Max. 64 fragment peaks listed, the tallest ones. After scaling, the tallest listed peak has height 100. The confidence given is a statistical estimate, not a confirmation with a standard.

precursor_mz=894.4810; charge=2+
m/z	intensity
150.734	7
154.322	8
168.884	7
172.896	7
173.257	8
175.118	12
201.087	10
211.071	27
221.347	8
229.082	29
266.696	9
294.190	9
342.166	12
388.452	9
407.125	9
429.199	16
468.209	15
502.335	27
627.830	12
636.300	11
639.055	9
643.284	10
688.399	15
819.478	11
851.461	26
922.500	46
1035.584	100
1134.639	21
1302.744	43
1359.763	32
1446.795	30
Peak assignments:
- 1035.584: y9
- 922.500: y8
- 1302.744: y12
- 1359.763: y13
- 1446.795: y14
- 229.082: b2
- 211.071: b2-H2O
- 502.335: y4
- 851.461: y7
- 429.199: b4
- 688.399: y6
- 468.209: b5-H2O
- 342.166: b3
- 175.118: y1
- 636.300: b7-H2O
- 201.087: a2
Candidates:
1) (+26)-DSLSGPAVIAYADTLIR [strong, 90%]
Monoisotopic mass: 1786.9465 Da | Backbone bonds with an ion: 10 of 16 | Protein: Nucleotidyl transferase (Fjoh_1064, A5FL23) | Position in protein: 101-117 | Order taken from the database: D1-S2, P6-V8, A12-D13, T14-I16

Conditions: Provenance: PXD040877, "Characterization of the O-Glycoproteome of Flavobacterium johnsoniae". This one is from Flavobacterium johnsoniae UW101. Experimental condition: strain: UW101; extract: SDS-PAGE gel bands, trypsin digest. Digested with trypsin. Spectra were acquired on Orbitrap Fusion Lumos.